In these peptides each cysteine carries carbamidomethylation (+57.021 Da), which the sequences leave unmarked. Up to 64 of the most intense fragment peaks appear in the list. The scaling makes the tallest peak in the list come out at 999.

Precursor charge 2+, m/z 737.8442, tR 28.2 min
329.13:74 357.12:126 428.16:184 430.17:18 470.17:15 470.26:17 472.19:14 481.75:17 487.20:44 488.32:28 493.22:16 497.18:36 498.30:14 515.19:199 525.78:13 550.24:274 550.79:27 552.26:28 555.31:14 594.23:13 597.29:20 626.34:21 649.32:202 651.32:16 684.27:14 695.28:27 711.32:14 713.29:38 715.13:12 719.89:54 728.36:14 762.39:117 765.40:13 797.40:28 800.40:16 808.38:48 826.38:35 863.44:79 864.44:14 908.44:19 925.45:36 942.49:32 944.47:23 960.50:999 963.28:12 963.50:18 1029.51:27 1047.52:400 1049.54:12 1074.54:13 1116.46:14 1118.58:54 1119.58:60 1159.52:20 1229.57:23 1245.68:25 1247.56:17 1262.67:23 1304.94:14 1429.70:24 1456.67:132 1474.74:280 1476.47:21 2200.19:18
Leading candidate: CN(-nh3)VASPTLVGCSAR (more likely than not, 75%); alternatively something unlisted (less likely, 25%)
Fragment assignments: a3+ at 329.13; b3+ at 357.12; b4+ at 428.16; a5+ at 487.20; y4+ at 493.22; b5-H2O+ at 497.18; b5+ at 515.19; y5+ at 550.24; y11-H2O++ at 550.79; b6-H2O+ at 594.23; y6+ at 649.32; b7-H2O+ at 695.28; b7+ at 713.29; y7+ at 762.39; b8-H2O+ at 808.38; b8+ at 826.38; y8+ at 863.44; b9-NH3+ at 908.44; b9+ at 925.45; y9-H2O+ at 942.49; y9+ at 960.50; y10-H2O+ at 1029.51; y10+ at 1047.52; y11+ at 1118.58; y11+ isotope at 1119.58

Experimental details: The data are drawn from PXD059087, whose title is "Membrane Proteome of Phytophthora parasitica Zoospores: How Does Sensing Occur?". Organism: Phytophthora nicotianae. Sample conditions: material: zoospore flagella membrane fraction; time: zoospore stage; medium: V8 liquid medium, then 2% water agar for 7 days, zoospores released in water; extract: membrane-enriched (Mem-PER), SDS-PAGE gel band in-gel tryptic digest. Proteolysis was carried out with trypsin. Instrument for these spectra: timsTOF Pro.